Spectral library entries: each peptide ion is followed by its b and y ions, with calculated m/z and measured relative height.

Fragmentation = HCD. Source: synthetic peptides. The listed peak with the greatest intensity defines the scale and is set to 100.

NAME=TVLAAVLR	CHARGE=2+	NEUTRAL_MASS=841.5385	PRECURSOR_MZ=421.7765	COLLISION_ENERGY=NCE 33
Peak m/z, norm. int., Ion
175.119, 12, y1
201.123, 23, b2
288.203, 2, y2
529.346, 47, y5
642.430, 100, y6
741.498, 2, y7
//

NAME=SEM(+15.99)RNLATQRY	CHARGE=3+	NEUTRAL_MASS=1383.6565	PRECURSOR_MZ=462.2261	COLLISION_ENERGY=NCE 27
Peak m/z, norm. int., Ion
182.081, 3, y1
217.082, 10, b2
284.148, 6, y4²⁺
317.634, 10, b5²⁺
319.666, 2, y5²⁺
338.182, 2, y2
374.176, 22, b6²⁺
409.695, 7, b7²⁺
460.219, 2, b8²⁺
466.241, 16, y3
511.281, 5, y8²⁺
520.218, 1, b4
567.289, 100, y4
584.798, 43, y9²⁺
602.299, 3, b10²⁺
634.261, 25, b5
638.326, 49, y5
649.320, 8, y10²⁺
747.345, 13, b6
751.410, 3, y6
818.383, 5, b7
//

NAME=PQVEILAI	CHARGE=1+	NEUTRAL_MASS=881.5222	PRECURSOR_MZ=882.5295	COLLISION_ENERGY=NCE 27
Peak m/z, norm. int., Ion
226.119, 53, b2
325.187, 49, b3
454.230, 97, b4
567.314, 100, b5
680.398, 64, b6
751.435, 55, b7
//

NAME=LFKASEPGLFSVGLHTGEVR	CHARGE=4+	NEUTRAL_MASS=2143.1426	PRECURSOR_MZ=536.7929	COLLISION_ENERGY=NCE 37
Peak m/z, norm. int., Ion
175.119, 31, y1
261.160, 14, b2
274.187, 70, y2
290.159, 5, y8³⁺
349.683, 53, y6²⁺
389.255, 3, b3
403.230, 3, y3
406.225, 8, y7²⁺
434.735, 41, y8²⁺
460.251, 34, y4
484.270, 38, y9²⁺
490.268, 5, y14³⁺
527.786, 64, y10²⁺
533.283, 2, y15³⁺
547.324, 3, b5
561.299, 94, y5
562.293, 26, y16³⁺
601.320, 49, y11²⁺
624.328, 2, b18³⁺
657.862, 6, y12²⁺
676.366, 28, b6
686.373, 10, y13²⁺
698.358, 100, y6
734.899, 7, y14²⁺
811.442, 20, y7
830.441, 36, b8
868.464, 93, y8
943.525, 8, b9
967.532, 19, y9
1054.564, 22, y10
1201.632, 8, y11
//

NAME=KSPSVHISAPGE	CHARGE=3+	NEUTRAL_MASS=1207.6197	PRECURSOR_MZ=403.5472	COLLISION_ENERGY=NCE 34
Peak m/z, norm. int., Ion
148.060, 100, y1
157.097, 1, b3²⁺
205.082, 23, y2
216.134, 18, b2
302.135, 20, y3
318.677, 53, b6²⁺
375.219, 23, b7²⁺
418.735, 48, b8²⁺
454.253, 31, b9²⁺
499.287, 11, b5
502.780, 2, b10²⁺
531.291, 3, b11²⁺
636.346, 30, b6
749.430, 3, b7
836.462, 2, b8
907.500, 4, b9
//

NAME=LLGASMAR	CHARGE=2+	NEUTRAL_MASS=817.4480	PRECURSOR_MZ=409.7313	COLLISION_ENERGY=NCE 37
Peak m/z, norm. int., Ion
175.119, 26, y1
227.175, 8, b2
246.156, 3, y2
284.197, 4, b3
377.197, 3, y3
464.229, 10, y4
535.266, 7, y5
592.287, 100, y6
705.371, 23, y7
//

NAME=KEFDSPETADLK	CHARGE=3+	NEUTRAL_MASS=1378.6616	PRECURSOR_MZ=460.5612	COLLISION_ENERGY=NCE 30
Peak m/z, norm. int., Ion
147.113, 49, y1
258.145, 7, b2
260.197, 95, y2
375.224, 20, y3
387.206, 22, y7²⁺
405.213, 13, b3
446.261, 24, y4
520.240, 46, b4
547.309, 86, y5
607.272, 100, b5
676.351, 38, y6
773.404, 23, y7
833.368, 6, b7
//

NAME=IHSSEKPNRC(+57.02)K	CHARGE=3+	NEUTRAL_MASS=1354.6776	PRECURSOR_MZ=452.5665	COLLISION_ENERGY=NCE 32
Peak m/z, norm. int., Ion
147.113, 17, y1
251.150, 46, b2
307.143, 10, y2
337.674, 22, y5²⁺
338.182, 9, b3
401.721, 8, y6²⁺
425.214, 5, b4
447.227, 10, b8²⁺
463.245, 5, y3
466.243, 4, y7²⁺
509.759, 14, y8²⁺
553.275, 100, y9²⁺
577.287, 10, y4
621.804, 20, y10²⁺
674.340, 67, y5
802.435, 7, y6
931.478, 5, y7
//